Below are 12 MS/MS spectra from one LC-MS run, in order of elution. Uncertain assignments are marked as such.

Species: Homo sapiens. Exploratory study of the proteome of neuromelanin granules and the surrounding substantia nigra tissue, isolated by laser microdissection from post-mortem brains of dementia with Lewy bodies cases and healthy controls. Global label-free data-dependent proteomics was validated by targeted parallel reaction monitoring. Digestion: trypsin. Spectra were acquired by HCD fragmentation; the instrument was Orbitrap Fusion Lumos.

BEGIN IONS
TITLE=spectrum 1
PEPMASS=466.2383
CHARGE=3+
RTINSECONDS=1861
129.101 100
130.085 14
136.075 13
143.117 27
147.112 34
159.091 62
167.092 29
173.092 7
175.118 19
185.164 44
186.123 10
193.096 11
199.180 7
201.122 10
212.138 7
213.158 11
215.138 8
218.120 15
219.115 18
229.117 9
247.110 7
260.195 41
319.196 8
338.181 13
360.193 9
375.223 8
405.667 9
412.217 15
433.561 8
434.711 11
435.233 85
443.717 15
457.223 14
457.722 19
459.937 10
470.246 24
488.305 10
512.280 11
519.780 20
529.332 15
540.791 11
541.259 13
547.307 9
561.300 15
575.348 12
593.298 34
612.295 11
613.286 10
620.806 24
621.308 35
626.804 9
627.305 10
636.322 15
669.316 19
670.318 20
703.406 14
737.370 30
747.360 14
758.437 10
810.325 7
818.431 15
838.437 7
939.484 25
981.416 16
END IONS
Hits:
#1 [+57.0215]-VC[+57.0215]GHQGNVLDIK [90%]
Modifications: carbamidomethylation on the N-terminus and carbamidomethylation on C2 | Error: +0.1 ppm | Bonds covered: 9 of 11 | Organism: Homo sapiens | Measured neutral mass: 1395.693 Da
Annotated peaks: 147.112 = y1; 260.195 = y2; 375.223 = y3; 488.305 = y4; 758.437 = y7; 512.280 = y9^2+; 540.791 = y10^2+; 620.806 = y11^2+; 810.325 = b7; 405.667 = b7^2+; 130.085 = y1-NH3; 435.233 = y8-NH3^2+; 612.295 = y11-NH3^2+; 129.101 = a1; 621.308 = y11^2+ M+1

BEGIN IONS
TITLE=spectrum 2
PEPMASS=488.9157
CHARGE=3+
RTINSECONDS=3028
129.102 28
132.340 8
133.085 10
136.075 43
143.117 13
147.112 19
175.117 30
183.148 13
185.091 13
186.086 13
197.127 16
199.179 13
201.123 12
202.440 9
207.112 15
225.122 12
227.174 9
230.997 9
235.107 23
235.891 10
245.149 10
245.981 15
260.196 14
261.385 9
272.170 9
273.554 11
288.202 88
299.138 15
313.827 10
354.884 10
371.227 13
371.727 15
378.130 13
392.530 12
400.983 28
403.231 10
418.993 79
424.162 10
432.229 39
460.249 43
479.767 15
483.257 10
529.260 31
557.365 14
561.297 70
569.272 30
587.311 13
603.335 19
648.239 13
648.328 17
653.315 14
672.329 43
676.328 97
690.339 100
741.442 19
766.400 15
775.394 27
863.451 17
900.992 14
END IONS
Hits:
#1 KLDD[+57.0215]FVETGDIR [30%]
#2 KLD[+57.0215]DFVETGDIR [30%]
#3 [+57.0215]-KLDDFVETGDIR [10%]
These differ only in where the modification sits.
Measured neutral mass: 1463.725 Da
Annotated peaks for the first candidate: 175.117 = y1; 288.202 = y2; 403.231 = y3; 460.249 = y4; 561.297 = y5; 690.339 = y6; 529.260 = b4; 676.328 = b5; 775.394 = b6; 672.329 = y6-H2O; 648.328 = a5

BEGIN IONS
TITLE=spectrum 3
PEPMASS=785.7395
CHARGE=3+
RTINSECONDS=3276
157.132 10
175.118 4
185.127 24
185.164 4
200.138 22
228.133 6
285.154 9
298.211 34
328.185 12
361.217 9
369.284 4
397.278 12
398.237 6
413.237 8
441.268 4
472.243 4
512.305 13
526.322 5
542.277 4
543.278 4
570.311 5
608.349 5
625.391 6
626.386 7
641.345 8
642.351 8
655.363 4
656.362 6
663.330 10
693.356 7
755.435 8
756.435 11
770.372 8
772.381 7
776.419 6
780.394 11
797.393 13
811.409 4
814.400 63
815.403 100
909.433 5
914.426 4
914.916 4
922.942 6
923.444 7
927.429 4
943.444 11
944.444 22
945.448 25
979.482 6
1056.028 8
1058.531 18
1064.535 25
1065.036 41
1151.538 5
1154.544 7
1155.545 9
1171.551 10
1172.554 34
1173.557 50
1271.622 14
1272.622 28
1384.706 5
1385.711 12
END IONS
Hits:
#1 [+57.0215]-AVGLISHVLEQNQEGDAAYRK [35%]
Measured neutral mass: 2354.197 Da
Annotated peaks: 608.349 = y5; 780.394 = y7; 909.433 = y8; 1151.538 = y10; 922.942 = y16^2+; 979.482 = y17^2+; 1064.535 = y19^2+; 228.133 = b2; 285.154 = b3; 398.237 = b4; 914.426 = y16-NH3^2+; 1056.028 = y19-NH3^2+; 200.138 = a2; 923.444 = y16^2+ M+1; 1065.036 = y19^2+ M+1

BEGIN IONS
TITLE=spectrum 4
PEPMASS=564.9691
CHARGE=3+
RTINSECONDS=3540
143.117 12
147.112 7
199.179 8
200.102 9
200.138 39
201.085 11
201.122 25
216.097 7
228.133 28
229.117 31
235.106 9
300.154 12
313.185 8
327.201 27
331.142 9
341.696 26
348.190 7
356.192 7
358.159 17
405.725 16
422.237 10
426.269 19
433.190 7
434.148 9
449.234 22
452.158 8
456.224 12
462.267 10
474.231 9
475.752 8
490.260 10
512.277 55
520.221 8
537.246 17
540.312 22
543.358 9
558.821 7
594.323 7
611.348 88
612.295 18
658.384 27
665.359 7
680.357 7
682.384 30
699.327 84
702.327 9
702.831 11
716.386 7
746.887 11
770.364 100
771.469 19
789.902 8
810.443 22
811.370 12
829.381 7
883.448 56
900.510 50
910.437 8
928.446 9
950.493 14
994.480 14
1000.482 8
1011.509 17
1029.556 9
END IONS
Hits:
#1 [+57.0215]-AVVVNAAQLASYSQSK [60%]
Measured neutral mass: 1691.885 Da
Annotated peaks: 147.112 = y1; 449.234 = y4; 612.295 = y5; 699.327 = y6; 770.364 = y7; 883.448 = y8; 1011.509 = y9; 228.133 = b2; 327.201 = b3; 426.269 = b4; 540.312 = b5; 611.348 = b6; 682.384 = b7; 810.443 = b8; 994.480 = y9-NH3; 594.323 = b6-NH3; 665.359 = b7-NH3; 200.138 = a2; 200.102 = internal AQ; 216.097 = internal SQ; 313.185 = internal VVN; 356.192 = internal VNAA

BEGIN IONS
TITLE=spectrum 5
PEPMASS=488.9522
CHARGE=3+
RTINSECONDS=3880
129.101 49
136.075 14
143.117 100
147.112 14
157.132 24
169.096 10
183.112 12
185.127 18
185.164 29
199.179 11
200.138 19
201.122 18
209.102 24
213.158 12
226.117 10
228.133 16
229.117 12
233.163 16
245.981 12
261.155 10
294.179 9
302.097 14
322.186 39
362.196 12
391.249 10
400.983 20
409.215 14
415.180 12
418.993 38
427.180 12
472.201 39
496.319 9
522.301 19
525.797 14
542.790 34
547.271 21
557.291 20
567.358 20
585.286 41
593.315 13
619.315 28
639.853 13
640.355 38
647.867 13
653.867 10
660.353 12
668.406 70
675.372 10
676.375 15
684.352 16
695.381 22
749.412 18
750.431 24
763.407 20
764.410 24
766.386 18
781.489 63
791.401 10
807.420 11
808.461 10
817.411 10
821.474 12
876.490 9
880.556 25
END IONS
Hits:
#1 [+57.0215]-LGEDIVITAHVLK [75%]
Measured neutral mass: 1463.835 Da
Annotated peaks: 147.112 = y1; 496.319 = y4; 567.358 = y5; 668.406 = y6; 781.489 = y7; 391.249 = y7^2+; 880.556 = y8; 647.867 = y12^2+; 228.133 = b2; 472.201 = b4; 585.286 = b5; 684.352 = b6; 129.101 = y1-H2O; 143.117 = a1; 200.138 = a2; 557.291 = a5; 302.097 = internal GED; 409.215 = internal TAHV; 415.180 = internal GEDI

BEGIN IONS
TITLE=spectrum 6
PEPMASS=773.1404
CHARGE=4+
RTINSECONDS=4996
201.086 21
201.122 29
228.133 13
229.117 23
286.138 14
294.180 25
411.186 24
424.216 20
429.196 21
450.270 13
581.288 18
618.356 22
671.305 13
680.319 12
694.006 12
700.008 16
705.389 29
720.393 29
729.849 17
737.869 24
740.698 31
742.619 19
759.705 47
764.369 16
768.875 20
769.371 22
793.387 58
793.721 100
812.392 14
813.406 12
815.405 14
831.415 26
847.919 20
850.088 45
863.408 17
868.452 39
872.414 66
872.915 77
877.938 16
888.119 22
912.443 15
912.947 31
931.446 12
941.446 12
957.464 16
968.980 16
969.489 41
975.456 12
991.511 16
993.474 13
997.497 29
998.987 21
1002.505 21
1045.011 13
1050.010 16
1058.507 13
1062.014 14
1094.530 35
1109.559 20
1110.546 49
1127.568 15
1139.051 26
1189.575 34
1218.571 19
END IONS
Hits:
#1 EALDLGITGPEGIEISRPEELEAEATH[+57.0215]R [15%]
#2 EALDLGITGPEGIEISRPEELE[+57.0215]AEATHR [5%]
#3 EALDLGITGPEGIEISRPEELEAE[+57.0215]ATHR [5%]
#4 EALDLGITGPEGIEISRPEE[+57.0215]LEAEATHR [5%]
These differ only in where the modification sits.
Measured neutral mass: 3088.532 Da
Annotated peaks for the first candidate: 847.919 = y14^2+; 912.443 = y15^2+; 968.980 = y16^2+; 997.497 = y17^2+; 1062.014 = y18^2+; 1110.546 = y19^2+; 740.698 = y19^3+; 1139.051 = y20^2+; 759.705 = y20^3+; 1189.575 = y21^2+; 793.387 = y21^3+; 850.088 = y23^3+; 201.086 = b2; 429.196 = b4; 411.186 = b4-H2O; 581.288 = b6-H2O; 1045.011 = b20-H2O^2+; 768.875 = parent-NH3^4+; 286.138 = internal DLG; 793.721 = y21^3+ M+1; 912.947 = y15^2+ M+1

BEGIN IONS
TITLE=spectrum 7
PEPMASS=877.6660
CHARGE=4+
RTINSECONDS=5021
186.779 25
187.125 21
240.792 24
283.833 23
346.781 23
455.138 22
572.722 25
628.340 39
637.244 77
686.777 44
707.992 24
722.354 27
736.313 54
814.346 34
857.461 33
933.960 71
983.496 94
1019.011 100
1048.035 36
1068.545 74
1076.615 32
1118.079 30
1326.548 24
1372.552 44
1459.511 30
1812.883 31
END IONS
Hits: no confident match
Measured neutral mass: 3506.635 Da

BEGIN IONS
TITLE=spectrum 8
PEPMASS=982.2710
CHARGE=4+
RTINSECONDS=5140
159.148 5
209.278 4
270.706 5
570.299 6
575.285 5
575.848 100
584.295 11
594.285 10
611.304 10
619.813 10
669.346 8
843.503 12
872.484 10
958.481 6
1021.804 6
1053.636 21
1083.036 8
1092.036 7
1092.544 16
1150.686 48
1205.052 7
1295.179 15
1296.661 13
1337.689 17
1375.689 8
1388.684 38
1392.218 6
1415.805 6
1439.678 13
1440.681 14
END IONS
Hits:
#1 RQGTPNTGQQVAVPDLAHQPSPPVN[+0.9840]GQPPLGSLQALVR [45%]
Measured neutral mass: 3925.055 Da
Annotated peaks: 843.503 = y8; 1053.636 = y10; 1150.686 = y11; 575.848 = y11^2+; 872.484 = y17^2+; 1295.179 = y25^2+; 584.295 = b11^2+; 619.813 = b12^2+; 1337.689 = b13; 669.346 = b13^2+; 1092.036 = b21^2+; 1388.684 = b27^2+; 958.481 = b28^3+; 575.285 = b11-H2O^2+; 611.304 = b12-NH3^2+; 1083.036 = b21-H2O^2+; 594.285 = internal PPVN[+0.9840]GQ; 1092.544 = b21^2+ M+1

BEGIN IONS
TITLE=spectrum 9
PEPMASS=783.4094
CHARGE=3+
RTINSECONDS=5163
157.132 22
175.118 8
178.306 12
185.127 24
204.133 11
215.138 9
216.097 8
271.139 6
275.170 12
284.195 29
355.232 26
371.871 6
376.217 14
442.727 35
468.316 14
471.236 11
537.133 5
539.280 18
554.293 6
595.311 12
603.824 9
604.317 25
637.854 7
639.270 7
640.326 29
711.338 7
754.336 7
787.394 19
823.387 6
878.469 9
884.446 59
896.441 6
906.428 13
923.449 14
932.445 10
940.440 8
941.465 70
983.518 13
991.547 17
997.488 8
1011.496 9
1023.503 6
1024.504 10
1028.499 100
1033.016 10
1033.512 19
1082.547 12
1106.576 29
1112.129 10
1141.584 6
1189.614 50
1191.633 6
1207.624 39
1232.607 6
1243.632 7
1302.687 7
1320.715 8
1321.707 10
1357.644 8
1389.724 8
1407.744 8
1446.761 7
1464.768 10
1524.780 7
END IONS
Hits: unknown
Measured neutral mass: 2347.206 Da

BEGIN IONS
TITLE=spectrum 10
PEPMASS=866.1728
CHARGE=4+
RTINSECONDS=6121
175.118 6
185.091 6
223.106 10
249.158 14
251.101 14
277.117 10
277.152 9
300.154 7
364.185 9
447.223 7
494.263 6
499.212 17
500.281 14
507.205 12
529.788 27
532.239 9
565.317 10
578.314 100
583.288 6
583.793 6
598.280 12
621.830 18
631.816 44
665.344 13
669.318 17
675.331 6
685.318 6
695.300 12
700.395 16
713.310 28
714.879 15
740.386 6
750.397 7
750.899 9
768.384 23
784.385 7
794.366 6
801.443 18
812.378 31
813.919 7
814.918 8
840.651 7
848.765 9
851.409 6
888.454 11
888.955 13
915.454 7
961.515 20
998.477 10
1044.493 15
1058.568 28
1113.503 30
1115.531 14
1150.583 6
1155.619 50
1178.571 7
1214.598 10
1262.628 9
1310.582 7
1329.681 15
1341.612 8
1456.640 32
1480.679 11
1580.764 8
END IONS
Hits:
#1 SYIEGYVPSQADVAVFEAVSSPP[+15.9949]PADLC[+57.0215]HALR [15%]
#2 SYIEGYVPSQADVAVFEAVSSPPP[+15.9949]ADLC[+57.0215]HALR [15%]
#3 SYIEGYVPSQADVAVFEAVSSPPPADLC[+57.0215]H[+15.9949]ALR [5%]
These differ only in where the modification sits.
Measured neutral mass: 3460.662 Da
Annotated peaks for the first candidate: 175.118 = y1; 583.288 = y10^2+; 1262.628 = y11; 631.816 = y11^2+; 675.331 = y12^2+; 768.384 = y14^2+; 251.101 = b2; 364.185 = b3; 713.310 = b6; 812.378 = b7; 1310.582 = b12; 1480.679 = b14; 532.239 = b5-H2O; 695.300 = b6-H2O; 794.366 = b7-H2O; 223.106 = a2; 685.318 = a6; 784.385 = a7; 300.154 = internal IEG; 447.223 = internal YVPS; 499.212 = internal PSQAD; 598.280 = internal PSQADV; 583.793 = y10^2+ M+1

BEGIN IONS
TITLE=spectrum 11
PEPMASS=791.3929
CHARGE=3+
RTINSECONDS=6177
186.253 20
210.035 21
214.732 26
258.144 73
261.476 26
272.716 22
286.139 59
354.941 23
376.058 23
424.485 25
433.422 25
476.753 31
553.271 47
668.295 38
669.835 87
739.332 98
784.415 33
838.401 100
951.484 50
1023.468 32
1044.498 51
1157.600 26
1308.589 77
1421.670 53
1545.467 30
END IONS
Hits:
#1 [+57.0215]-DIADTYKVETDIIVADFSSGR [25%]
#2 D[+57.0215]IADTYKVETDIIVADFSSGR [10%]
These differ only in where the modification sits.
Measured neutral mass: 2371.157 Da
Annotated peaks for the first candidate: 553.271 = y5; 668.295 = y6; 739.332 = y7; 838.401 = y8; 951.484 = y9; 286.139 = b2; 1308.589 = b11; 1421.670 = b12; 258.144 = a2

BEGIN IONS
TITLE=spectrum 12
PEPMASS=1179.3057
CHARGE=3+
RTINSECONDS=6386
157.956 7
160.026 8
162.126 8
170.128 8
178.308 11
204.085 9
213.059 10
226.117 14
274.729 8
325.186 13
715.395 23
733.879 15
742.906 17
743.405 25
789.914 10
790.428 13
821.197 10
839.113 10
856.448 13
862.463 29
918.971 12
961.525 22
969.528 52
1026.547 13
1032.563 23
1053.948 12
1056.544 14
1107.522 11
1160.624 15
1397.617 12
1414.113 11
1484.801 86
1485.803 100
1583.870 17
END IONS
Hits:
#1 [+57.0215]-IKQDSNLIGPEGGVLSSTVVPQVQAVFPEGALTK [30%]
Measured neutral mass: 3534.895 Da
Annotated peaks: 715.395 = y7; 862.463 = y8; 961.525 = y9; 1032.563 = y10; 1160.624 = y11; 1484.801 = y14; 742.906 = y14^2+; 1583.870 = y15; 856.448 = b7; 969.528 = b8; 1026.547 = b9; 789.914 = b15^2+; 918.971 = b18-NH3^2+; 226.117 = internal PQ; 325.186 = internal VPQ; 743.405 = y14^2+ M+1; 1485.803 = y14 M+1